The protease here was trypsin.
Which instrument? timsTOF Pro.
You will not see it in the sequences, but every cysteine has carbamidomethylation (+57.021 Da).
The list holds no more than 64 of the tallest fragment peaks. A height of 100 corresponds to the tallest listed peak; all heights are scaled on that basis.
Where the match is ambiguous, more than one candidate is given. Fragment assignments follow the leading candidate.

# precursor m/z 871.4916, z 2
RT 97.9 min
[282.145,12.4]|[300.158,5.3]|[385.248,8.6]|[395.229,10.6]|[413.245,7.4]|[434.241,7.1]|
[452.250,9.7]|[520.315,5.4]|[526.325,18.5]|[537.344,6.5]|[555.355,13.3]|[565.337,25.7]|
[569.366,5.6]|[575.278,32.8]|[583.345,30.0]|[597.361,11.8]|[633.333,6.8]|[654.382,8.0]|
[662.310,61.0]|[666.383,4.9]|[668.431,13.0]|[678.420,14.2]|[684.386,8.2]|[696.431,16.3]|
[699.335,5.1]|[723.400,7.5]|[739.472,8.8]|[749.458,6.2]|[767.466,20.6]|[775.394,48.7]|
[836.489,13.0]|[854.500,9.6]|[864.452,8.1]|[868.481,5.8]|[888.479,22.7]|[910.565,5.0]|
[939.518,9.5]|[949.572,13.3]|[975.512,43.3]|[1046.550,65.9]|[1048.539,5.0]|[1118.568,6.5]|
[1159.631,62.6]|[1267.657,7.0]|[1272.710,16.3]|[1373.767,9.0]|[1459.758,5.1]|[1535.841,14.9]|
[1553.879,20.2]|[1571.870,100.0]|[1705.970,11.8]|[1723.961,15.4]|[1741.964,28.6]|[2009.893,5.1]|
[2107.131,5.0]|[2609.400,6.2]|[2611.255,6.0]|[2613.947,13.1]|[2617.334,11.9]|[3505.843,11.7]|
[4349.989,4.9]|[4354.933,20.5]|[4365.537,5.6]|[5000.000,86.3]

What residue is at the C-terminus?
It is arginine (R).

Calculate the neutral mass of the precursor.
Evaluating 2 × (m/z − 1.00728) gives 1740.969 Da.

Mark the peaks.
575.28 is y5+; 662.31 is y6+; 775.39 is y7+; 888.48 is y8+; 975.51 is y9+; 1046.55 is y10+; 1159.63 is y11+; 1272.71 is y12+; 1373.77 is y13+; 1571.87 is y15+; 583.35 is b6+; 696.43 is b7+; 767.47 is b8+; 854.50 is b9+; 452.25 is b5-H2O+; 565.34 is b6-H2O+; 678.42 is b7-H2O+; 749.46 is b8-H2O+; 836.49 is b9-H2O+; 949.57 is b10-H2O+; 668.43 is a7+; 739.47 is a8+; 1741.96 is parent+; 282.15 is PTT-H2O internal; 300.16 is PTT internal; 385.25 is ILAS internal; 526.33 is PTTIL internal; 597.36 is PTTILA internal

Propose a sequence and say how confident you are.
1. GLPTTILASLISGLDDR | almost certain

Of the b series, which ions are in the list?
b6, b7, b8 and b9.

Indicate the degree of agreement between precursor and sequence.
m/z (calc) = 871.4884; error = +3.7 ppm.

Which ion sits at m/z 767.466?
The ion b8+ gives the peak at m/z 767.466; it corresponds to the first 8 residues (GLPTTILA), charge 1+.

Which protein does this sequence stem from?
G-patch domain-containing protein (XAT740_LOCUS6503, A0A813XPT9, Adineta ricciae), residues 1458 to 1474; it is shared, with other genes numbering 11.